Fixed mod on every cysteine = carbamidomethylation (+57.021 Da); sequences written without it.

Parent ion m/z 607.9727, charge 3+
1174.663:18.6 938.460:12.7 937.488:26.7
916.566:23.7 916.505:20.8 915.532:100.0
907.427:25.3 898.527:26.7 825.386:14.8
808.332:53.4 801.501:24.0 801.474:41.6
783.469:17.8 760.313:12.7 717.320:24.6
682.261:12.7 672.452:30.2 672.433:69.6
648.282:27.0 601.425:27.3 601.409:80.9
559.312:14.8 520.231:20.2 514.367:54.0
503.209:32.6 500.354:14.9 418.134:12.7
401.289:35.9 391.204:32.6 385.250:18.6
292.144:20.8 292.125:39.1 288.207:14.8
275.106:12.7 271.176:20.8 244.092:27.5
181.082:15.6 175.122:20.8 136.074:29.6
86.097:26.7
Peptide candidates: {"YQVEQCVNEASIIIR": 0.99}
Mods: only the fixed ones
Mass error: -7.0 ppm
Intensity explained: 63%
Bonds covered: 12 of 14
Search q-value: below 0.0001
Neutral mass: 1820.896 Da
Ion assignments: {"L/I immonium": 86.097, "Y immonium": 136.074, "y1": 175.122, "int NE": 244.092, "y2-NH3": 271.176, "b2-NH3": 275.106, "y2": 288.207, "b2": 292.125, "b3": 391.204, "y3": 401.289, "b4-NH3": 503.209, "y4": 514.367, "b4": 520.231, "y5": 601.409, "y6": 672.433, "y7-H2O": 783.469, "y7": 801.474, "b6": 808.332, "y8": 915.532}

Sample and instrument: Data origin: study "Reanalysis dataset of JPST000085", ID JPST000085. The sample analysed here came from Homo sapiens. Sample details: strain: 585A1 induced pluripotent stem cell line; material: cells. Digestion of the proteins employed trypsin. The instrument in this experiment was TripleTOF 5600.